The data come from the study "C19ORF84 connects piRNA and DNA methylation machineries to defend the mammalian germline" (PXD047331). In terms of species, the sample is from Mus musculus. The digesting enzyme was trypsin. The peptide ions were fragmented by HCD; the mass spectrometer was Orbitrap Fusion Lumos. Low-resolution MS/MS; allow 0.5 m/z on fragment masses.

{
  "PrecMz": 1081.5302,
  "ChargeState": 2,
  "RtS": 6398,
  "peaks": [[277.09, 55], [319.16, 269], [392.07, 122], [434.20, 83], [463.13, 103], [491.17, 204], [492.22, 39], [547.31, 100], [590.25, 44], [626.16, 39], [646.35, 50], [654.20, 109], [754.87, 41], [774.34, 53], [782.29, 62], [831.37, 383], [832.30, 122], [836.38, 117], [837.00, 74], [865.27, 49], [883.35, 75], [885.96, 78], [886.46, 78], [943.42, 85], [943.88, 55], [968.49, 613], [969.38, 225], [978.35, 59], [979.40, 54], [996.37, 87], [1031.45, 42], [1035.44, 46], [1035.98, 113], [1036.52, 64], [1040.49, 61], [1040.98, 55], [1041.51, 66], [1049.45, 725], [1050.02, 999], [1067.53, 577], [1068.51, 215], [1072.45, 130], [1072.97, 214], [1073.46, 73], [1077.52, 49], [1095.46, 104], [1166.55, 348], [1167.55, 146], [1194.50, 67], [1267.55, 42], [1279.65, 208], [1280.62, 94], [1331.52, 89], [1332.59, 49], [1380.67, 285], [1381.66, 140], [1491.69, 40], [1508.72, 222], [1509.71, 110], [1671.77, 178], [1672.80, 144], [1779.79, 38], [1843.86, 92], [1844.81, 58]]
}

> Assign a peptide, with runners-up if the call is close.
M(ox)EDVYQTLVVHGQVLDSGR
Probability correct: 0.99
Also possible: none

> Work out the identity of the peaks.
277.09 = b2 | 319.16 = y3 | 392.07 = b3 | 434.20 = y4 | 463.13 = a4 | 491.17 = b4 | 492.22 = b4 isotope | 547.31 = y5 | 626.16 = a5 | 646.35 = y6 | 654.20 = b5 | 754.87 = y14 2+ | 774.34 = y7 | 782.29 = b6 | 831.37 = y8 | 832.30 = y8 isotope | 836.38 = y15 2+ | 865.27 = b7-H2O | 883.35 = b7 | 886.46 = y16 2+ | 943.42 = y17 2+ | 968.49 = y9 | 969.38 = y9 isotope | 978.35 = b8-H2O | 996.37 = b8 | 1049.45 = y10-H2O | 1067.53 = y10 | 1068.51 = y10 isotope | 1072.45 = prec-H2O 2+ | 1077.52 = b9-H2O | 1095.46 = b9 | 1166.55 = y11 | 1167.55 = y11 isotope | 1194.50 = b10 | 1279.65 = y12 | 1280.62 = y12 isotope | 1331.52 = b11 | 1332.59 = b11 isotope | 1380.67 = y13 | 1381.66 = y13 isotope | 1491.69 = y14-NH3 | 1508.72 = y14 | 1509.71 = y14 isotope | 1671.77 = y15 | 1672.80 = y15 isotope | 1843.86 = b16 | 1844.81 = b16 isotope

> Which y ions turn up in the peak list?
y3, y4, y5, y6, y7, y8, y9, y10, y11, y12, y13, y14, y15, y16 and y17.